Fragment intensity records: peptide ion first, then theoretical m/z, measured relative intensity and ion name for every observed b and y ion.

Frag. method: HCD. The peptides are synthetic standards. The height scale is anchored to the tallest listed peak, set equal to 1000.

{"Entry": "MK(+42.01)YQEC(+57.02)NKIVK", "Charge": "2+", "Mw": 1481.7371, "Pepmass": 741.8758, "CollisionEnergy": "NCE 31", "peak_list": [[147.113, 260, "y1"], [246.181, 230, "y2"], [302.153, 900, "b2"], [465.217, 200, "b3"], [487.360, 60, "y4"], [591.303, 160, "y9^2"], [601.403, 60, "y5"], [676.356, 220, "y10^2"], [722.318, 70, "b5"], [761.434, 210, "y6"], [890.476, 320, "y7"], [1018.535, 390, "y8"], [1124.486, 50, "b8"], [1181.598, 1000, "y9"], [1237.570, 140, "b9"], [1336.639, 60, "b10"]]}

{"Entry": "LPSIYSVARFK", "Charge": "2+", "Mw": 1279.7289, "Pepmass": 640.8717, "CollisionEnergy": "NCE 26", "peak_list": [[147.113, 30, "y1"], [211.144, 110, "b2"], [294.181, 50, "y2"], [298.176, 150, "b3"], [411.260, 100, "b4"], [435.745, 20, "y7^2"], [450.282, 30, "y3"], [492.287, 30, "y8^2"], [494.285, 30, "b9^2"], [521.319, 90, "y4"], [535.803, 180, "y9^2"], [567.819, 40, "b10^2"], [574.324, 60, "b5"], [584.330, 1000, "y10^2"], [620.388, 80, "y5"], [661.356, 20, "b6"], [707.420, 260, "y6"], [870.483, 500, "y7"], [983.567, 90, "y8"], [987.562, 50, "b9"], [1070.599, 310, "y9"], [1134.631, 30, "b10"], [1167.652, 40, "y10"]]}

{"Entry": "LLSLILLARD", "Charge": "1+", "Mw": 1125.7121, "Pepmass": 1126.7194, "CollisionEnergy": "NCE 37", "peak_list": [[227.175, 700, "b2"], [290.146, 150, "y2"], [314.207, 1000, "b3"], [361.183, 420, "y3"], [427.292, 650, "b4"], [540.376, 450, "b5"], [653.460, 90, "b6"], [993.682, 150, "b9"]]}

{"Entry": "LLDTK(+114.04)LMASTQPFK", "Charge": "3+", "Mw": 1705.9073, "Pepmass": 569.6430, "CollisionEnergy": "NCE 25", "peak_list": [[147.113, 120, "y1"], [227.175, 470, "b2"], [342.202, 130, "b3"], [343.198, 40, "b5^2"], [354.190, 40, "y6^2"], [391.234, 330, "y3"], [399.740, 80, "b6^2"], [443.250, 70, "b4"], [455.229, 170, "y8^2"], [465.260, 90, "b7^2"], [500.778, 40, "b8^2"], [519.293, 160, "y4"], [620.340, 200, "y5"], [632.840, 130, "y10^2"], [683.363, 150, "y11^2"], [685.388, 200, "b5"], [707.372, 690, "y6"], [740.877, 690, "y12^2"], [778.409, 1000, "y7"], [797.419, 270, "y13^2"], [798.472, 310, "b6"], [909.450, 470, "y8"], [929.512, 70, "b7"], [1022.534, 160, "y9"]]}